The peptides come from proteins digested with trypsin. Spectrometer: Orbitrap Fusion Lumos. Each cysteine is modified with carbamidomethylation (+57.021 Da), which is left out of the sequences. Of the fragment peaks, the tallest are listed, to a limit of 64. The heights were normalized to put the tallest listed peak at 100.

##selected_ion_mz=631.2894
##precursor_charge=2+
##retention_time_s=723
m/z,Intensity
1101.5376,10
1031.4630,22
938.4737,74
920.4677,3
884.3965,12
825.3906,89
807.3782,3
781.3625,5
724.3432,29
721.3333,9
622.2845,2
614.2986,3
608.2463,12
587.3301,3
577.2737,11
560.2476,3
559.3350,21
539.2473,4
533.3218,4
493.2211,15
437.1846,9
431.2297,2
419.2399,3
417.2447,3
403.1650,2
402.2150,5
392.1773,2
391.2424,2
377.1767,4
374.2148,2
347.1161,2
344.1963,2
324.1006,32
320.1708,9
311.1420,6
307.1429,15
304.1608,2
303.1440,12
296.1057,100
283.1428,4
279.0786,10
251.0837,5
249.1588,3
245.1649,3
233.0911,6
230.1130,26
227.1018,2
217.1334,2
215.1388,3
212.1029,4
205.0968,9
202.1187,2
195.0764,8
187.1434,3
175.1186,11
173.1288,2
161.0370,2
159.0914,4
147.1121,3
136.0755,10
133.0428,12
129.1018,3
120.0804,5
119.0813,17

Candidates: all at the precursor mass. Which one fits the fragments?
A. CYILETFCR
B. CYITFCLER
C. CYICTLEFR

Candidate B.

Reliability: 0.99
Assigned peaks:
296.1057: a2
825.3906: y6
938.4737: y7
324.1006: b2
724.3432: y5
133.0428: a1
175.1186: y1
577.2737: y4
136.0755: imm. Y
1101.5376: y8
437.1846: b3
120.0804: imm. F
560.2476: y4-NH3
807.3782: y6-H2O
215.1388: internal-IT
920.4677: y7-H2O
187.1434: internal-IT-CO
417.2447: y3
304.1608: y2
622.2845: parent-H2O²⁺
403.1650: internal-CLE